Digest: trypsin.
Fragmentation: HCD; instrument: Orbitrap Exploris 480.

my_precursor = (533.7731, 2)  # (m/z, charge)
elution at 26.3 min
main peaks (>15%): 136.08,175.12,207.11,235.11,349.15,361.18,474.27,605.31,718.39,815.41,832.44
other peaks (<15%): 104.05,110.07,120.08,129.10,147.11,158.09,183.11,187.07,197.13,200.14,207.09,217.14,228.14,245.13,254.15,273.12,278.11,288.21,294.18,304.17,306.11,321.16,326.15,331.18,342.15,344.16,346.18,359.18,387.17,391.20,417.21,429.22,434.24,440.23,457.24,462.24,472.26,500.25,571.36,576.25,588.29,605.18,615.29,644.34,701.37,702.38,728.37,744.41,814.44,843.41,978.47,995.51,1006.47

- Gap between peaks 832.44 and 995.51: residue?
  The residue matching the gap of 163.07 is tyrosine (Y), residue mass 163.06.

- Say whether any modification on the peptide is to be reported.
  The answer is no.

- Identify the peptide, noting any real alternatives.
  AYNLMIGER 0.99

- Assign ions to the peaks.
  y1+	175.12
y2+	304.17
y3+	361.18
y4+	474.27
y5+	605.31
y6+	718.39
y7+	832.44
y8+	995.51
b2+	235.11
b3+	349.15
b4+	462.24
y1-NH3+	158.09
y3-NH3+	344.16
y4-NH3+	457.24
y5-NH3+	588.29
y6-NH3+	701.37
y7-NH3+	815.41
y8-NH3+	978.47
b5-NH3+	576.25
a2+	207.11
a3+	321.16
a4+	434.24
int(GE)	187.07
int(NL-CO)	200.14
int(LM-CO)	217.14
int(NL)	228.14
int(LM)	245.13
int(YN)	278.11
int(NLM)	359.18
int(YNL)	391.20
int(NLMI)	472.26
immonium M	104.05
immonium Y	136.08

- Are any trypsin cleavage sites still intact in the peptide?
  None were missed.

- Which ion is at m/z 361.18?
  Identity of m/z 361.18: y3+ - the last 3 residues (GER), charge 1+.